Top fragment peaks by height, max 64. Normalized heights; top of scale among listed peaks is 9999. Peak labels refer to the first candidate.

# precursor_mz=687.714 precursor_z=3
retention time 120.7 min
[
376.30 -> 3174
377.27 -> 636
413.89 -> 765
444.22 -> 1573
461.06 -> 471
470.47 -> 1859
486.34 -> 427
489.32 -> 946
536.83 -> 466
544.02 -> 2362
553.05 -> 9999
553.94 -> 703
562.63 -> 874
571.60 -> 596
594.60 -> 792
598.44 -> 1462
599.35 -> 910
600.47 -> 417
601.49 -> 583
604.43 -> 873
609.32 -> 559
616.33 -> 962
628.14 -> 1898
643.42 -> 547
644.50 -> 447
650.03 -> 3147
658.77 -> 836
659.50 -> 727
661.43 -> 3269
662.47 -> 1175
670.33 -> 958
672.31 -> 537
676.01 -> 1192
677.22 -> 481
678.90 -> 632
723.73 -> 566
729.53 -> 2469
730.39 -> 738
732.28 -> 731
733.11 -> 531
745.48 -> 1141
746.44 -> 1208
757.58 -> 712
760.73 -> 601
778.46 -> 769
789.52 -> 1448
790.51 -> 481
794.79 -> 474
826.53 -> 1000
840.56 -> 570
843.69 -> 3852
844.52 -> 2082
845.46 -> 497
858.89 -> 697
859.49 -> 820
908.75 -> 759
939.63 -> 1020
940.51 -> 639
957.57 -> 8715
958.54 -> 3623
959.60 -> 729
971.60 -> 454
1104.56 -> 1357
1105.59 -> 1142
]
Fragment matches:
376.30	y1
489.32	y2
604.43	y3
661.43	y4
789.52	y5
1104.56	y8
553.05	y8^2
609.32	y9^2
757.58	b5
957.57	b7
729.53	b12^2
843.69	b14^2
643.42	y4-H2O
544.02	y8-H2O^2
826.53	b6-H2O
470.47	b7-H2O^2
616.33	a4
377.27	y1 isotope
662.47	y4 isotope
790.51	y5 isotope
958.54	b7 isotope
1105.59	y8 isotope
Proposed peptides: {"[TMT6plex]-VEADLSLPSMQGDLK[TMT6plex]": "45%", "[TMT6plex]-VEAEVSLPSMQGDLK[TMT6plex]": "40%"}

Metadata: The analysed material came from Homo sapiens. For digestion, trypsin was used. Data were collected with CID fragmentation on Orbitrap Fusion Lumos. Fragment masses are of low resolution, good to about 0.5 m/z.